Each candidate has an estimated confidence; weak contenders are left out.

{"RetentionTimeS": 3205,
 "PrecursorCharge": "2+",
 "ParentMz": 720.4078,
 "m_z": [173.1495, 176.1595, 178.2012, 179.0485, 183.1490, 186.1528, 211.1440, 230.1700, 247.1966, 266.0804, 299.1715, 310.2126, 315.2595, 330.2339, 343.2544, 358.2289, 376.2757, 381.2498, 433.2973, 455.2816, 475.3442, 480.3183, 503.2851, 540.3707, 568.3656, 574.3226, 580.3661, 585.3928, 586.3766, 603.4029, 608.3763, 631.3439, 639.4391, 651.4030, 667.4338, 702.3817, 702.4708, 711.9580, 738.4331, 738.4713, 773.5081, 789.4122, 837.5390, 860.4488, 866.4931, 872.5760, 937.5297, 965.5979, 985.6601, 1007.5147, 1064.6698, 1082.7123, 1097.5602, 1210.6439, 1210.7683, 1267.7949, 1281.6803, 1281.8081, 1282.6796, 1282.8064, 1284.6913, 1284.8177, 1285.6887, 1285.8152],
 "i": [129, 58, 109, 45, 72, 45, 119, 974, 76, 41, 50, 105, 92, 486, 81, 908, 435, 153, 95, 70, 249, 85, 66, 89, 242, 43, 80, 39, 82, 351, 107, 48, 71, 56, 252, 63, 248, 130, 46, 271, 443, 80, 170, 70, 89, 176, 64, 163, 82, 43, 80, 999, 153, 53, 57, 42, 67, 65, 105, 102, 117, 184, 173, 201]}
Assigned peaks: y1 +K[TMT6plex] at 376.2757, y2 +G at 433.2973, y3 +F at 580.3661, y4 +A at 651.4030, y5 +S at 738.4331, y7 +GA at 866.4931, y8 +A at 937.5297, y9 +C[Carbamidomethyl] at 1097.5602, b1 +[TMT6plex]-I at 343.2544, b2 +C[Carbamidomethyl] at 503.2851, b3 +A at 574.3226, b4 +G at 631.3439, b5 +A at 702.3817, b6 +S at 789.4122, b7 +A at 860.4488, b8 +F at 1007.5147, a1 at 315.2595, intact tag at 230.1700
Best match: [TMT6plex]-IC[Carbamidomethyl]AGASAFGK[TMT6plex] - 0.99
PTMs: a TMT 6/10/11-plex tag on the N-terminus, carbamidomethylation on C2 and a TMT 6/10/11-plex tag on K10
Molecular formula: C58[13C]8H108N14[15N]2O17S
Calculated mass: 1438.8008 Da
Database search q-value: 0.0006
Neutral mass: 1438.801 Da
Cleavage: one end was not made by the enzyme

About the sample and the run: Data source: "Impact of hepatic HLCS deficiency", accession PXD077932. Species: Mus musculus. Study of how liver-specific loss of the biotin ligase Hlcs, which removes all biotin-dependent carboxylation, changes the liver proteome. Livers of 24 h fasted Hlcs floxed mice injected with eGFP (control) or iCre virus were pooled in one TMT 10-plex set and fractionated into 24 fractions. Sample details: run type: fraction series; material: liver; genotype: Hlcs floxed; time: 24 h fasted; tmt mix: eGFP-injected control and iCre-injected Hlcs liver knockout; fraction: 11. Protein cleavage by trypsin. Precursors were fragmented using HCD; instrument: Orbitrap Fusion Lumos.